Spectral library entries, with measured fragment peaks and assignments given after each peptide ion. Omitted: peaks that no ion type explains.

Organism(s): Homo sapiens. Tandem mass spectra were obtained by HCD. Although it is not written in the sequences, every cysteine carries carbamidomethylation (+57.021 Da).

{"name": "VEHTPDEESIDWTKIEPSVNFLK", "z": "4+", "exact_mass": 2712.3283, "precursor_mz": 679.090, "Mz": [110.07, 120.08, 129.10, 130.09, 147.11, 159.09, 201.12, 212.14, 213.09, 215.14, 229.12, 230.15, 239.11, 243.13, 260.20, 274.12, 302.11, 316.15, 340.15, 366.18, 402.73, 403.16, 404.68, 467.22, 469.20, 512.71, 521.31, 587.84, 638.37, 658.35, 661.29, 707.41, 731.41, 788.92, 790.33, 804.46, 808.34, 845.46, 888.98, 889.49, 915.49, 933.50, 1006.40, 1024.41, 1046.59, 1174.68], "rel_int": [22, 70, 100, 19, 27, 46, 25, 11, 15, 46, 15, 32, 15, 25, 20, 19, 17, 11, 15, 24, 28, 12, 12, 44, 12, 11, 22, 14, 15, 12, 11, 19, 22, 47, 12, 93, 26, 16, 18, 21, 11, 34, 36, 27, 32, 18], "ion": ["immonium H", "immonium F", "y(1)-H2O+", "y(1)-NH3+", "y(1)+", "immonium W", "a(2)+", "int TK-H2O", "int PD", "int IE-CO", "b(2)+", "int TK", "int HT", "int IE", "y(2)+", "int DW-CO", "int DW", "int SID", "b(6)++", "b(3)+", "y(7)++", "int DWT", "b(7)++", "b(4)+", "b(8)++", "b(9)++", "y(4)+", "y(10)++", "y(11)++", "int PSVNFL", "b(6)-H2O+", "y(6)+", "y(12)++", "y(13)++", "b(7)-H2O+", "y(7)+", "b(7)+", "y(14)++", "y(15)++", "y(15)++ 13C", "y(8)-H2O+", "y(8)+", "b(9)-H2O+", "b(9)+", "y(9)+", "y(10)+"]}
Reliability: 0.99